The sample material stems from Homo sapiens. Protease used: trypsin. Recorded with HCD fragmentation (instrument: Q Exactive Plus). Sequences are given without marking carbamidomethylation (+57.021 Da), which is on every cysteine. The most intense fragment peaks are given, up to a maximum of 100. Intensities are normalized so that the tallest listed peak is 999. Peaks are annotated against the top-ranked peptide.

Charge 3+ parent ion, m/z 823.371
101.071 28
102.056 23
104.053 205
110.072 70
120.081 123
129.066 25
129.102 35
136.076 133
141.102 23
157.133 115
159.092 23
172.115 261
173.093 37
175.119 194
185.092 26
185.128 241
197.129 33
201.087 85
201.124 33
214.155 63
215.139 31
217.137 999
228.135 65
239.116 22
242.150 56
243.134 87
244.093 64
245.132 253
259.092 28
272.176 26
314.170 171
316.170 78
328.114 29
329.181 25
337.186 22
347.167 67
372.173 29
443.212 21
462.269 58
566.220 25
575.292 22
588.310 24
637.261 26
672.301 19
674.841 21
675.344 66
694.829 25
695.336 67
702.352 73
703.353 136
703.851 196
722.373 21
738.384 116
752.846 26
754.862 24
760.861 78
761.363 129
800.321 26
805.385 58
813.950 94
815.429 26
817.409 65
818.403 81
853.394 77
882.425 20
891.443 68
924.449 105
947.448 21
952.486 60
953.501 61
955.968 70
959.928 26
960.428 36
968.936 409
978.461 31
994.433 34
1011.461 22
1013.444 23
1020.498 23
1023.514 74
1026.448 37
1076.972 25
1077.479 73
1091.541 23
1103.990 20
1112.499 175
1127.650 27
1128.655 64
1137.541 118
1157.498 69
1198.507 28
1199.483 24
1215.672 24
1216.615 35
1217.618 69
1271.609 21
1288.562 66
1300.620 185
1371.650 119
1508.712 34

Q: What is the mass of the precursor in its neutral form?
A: M = (m/z − 1.00728) × 3 = 2467.091 Da.

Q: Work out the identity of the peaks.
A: y1 +R 175.119 | y4 +SLS 462.269 | y6 +FE 738.384 | y7 +D 853.394 | y8 +A 924.449 | y9 +V 1023.514 | y10 +N 1137.541 | y11 +Y 1300.620 | y12 +A 1371.650 | y13 +H 1508.712 | y13(2+) 754.862 | y14(2+) +T 805.385 | y17(2+) +PDD 968.936 | y18(2+) +D 1026.448 | y19(2+) +T 1076.972 | y20(2+) +A 1112.499 | b2 +MI 245.132 | b3 +A 316.170 | b20(2+) 1103.990 | y17-H2O(2+) 959.928 | y17-NH3(2+) 960.428 | a2 217.137 | int IA-CO 157.133 | int AT 173.093 | int IA 185.128 | int SL 201.124 | int TH 239.116 | int DPD 328.114 | int PDDTH 566.220 | int PDDTHA 637.261 | imm E 102.056 | imm M 104.053 | imm H 110.072 | imm F 120.081 | imm Y 136.076

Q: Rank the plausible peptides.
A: {"MIATDPDDTHAYNVADFESLSR": "99%"}

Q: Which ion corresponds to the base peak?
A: The signal at m/z 217.137 is annotated a2: the first 2 residues (MI), charge 1+, minus CO.

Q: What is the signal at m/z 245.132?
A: Ion: b2. m/z: 245.132. Corresponds to the first 2 residues (MI), charge 1+.

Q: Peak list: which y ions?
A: y1, y4, y6, y7, y8, y9, y10, y11, y12, y13, y14, y17, y18, y19 and y20.

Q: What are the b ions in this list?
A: b2, b3 and b20.